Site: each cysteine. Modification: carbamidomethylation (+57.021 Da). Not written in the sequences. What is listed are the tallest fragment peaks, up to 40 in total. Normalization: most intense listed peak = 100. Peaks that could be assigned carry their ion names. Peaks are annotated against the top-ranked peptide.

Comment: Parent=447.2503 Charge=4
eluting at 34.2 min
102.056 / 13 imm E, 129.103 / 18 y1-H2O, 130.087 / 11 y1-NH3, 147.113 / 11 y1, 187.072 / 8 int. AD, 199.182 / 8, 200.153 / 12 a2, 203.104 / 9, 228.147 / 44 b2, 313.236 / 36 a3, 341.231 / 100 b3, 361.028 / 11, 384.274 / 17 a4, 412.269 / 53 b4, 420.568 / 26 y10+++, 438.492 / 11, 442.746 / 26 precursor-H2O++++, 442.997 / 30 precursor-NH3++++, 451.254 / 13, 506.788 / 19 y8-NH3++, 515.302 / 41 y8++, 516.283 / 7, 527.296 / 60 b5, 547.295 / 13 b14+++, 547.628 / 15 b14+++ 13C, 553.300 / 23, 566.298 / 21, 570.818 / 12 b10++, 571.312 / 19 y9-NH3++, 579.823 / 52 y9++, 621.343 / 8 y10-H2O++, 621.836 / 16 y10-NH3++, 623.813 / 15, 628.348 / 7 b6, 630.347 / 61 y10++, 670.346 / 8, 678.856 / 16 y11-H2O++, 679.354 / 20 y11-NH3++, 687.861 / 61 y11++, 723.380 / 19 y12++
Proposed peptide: RALADTENLRQRSQK
Assignment confidence: 0.99
Elemental formula: C72H128N28O25
Mass error: +6.5 ppm
Backbone bonds with an ion: 8 of 14
Species: Homo sapiens
Precursor neutral mass: 1784.972 Da
Order taken from the database: R1-A2, N8-R10, Q11-Q14

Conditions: Sample: Homo sapiens. Sample details: method: Q Exactive, LC-MS/MS. Protease used: trypsin. Ion dissociation was performed by HCD.